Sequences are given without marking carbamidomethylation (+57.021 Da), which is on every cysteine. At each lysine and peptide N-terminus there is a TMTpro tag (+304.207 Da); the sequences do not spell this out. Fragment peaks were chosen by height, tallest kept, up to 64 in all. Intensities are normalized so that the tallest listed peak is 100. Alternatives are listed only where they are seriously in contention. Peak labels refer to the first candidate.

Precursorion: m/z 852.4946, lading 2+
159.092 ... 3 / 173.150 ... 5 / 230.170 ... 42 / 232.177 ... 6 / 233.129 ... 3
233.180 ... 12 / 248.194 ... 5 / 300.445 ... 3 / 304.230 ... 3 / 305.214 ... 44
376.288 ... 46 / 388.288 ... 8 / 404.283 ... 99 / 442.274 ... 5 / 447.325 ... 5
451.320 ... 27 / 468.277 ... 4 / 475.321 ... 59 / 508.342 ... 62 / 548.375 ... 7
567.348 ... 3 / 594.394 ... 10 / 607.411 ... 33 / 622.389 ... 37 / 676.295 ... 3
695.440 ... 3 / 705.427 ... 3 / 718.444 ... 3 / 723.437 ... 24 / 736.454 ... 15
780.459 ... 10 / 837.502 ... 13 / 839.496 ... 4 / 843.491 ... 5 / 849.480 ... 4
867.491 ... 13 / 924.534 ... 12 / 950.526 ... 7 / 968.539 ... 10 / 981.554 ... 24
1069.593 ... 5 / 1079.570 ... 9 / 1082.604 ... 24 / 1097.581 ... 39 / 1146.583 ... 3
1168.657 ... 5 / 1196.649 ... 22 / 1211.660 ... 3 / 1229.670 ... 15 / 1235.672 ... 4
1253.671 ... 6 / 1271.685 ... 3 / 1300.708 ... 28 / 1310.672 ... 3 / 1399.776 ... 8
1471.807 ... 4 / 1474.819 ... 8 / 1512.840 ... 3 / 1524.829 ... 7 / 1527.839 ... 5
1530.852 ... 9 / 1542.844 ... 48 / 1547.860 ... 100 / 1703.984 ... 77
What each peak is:
mz,ion
451.320,y_1
508.342,y_2
607.411,y_3
736.454,y_4
837.502,y_5
924.534,y_6
981.554,y_7
1082.604,y_8
1229.670,y_9
1300.708,y_10
404.283,b_1
475.321,b_2
622.389,b_3
723.437,b_4
780.459,b_5
867.491,b_6
968.539,b_7
1097.581,b_8
1196.649,b_9
1253.671,b_10
718.444,y_4-H2O
1211.660,y_9-H2O
705.427,b_4-H2O
849.480,b_6-H2O
950.526,b_7-H2O
1079.570,b_8-H2O
1235.672,b_10-H2O
376.288,a_1
447.325,a_2
594.394,a_3
695.440,a_4
839.496,a_6
1069.593,a_8
1168.657,a_9
843.491,prec-H2O++
1703.984,prec
305.214,whole tag
Likeliest peptide: VAFTGSTEVGK (0.99)
Calculated mass: 1702.9751 Da
Error: -0.3 ppm
Backbone bonds with an ion: 10 of 10
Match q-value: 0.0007
From protein: Aldehyde dehydrogenase 1A1 (ALDH1A1, P00352)
Protein positions: 242-252
Protein's organism: Homo sapiens
Observed mass: 1702.975 Da
Order not shown by the fragments: none

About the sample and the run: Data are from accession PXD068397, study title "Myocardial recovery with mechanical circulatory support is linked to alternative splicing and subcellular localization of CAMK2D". The sample analysed here came from Homo sapiens. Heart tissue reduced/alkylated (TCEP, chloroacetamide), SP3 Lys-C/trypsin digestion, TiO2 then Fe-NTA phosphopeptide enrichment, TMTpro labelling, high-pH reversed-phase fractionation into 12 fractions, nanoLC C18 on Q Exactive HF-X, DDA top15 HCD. Enzyme: trypsin. Data acquired on Q Exactive HF-X. These are deconvoluted peaks, so an ion of higher charge, the precursor included, can appear at its 1+ m/z.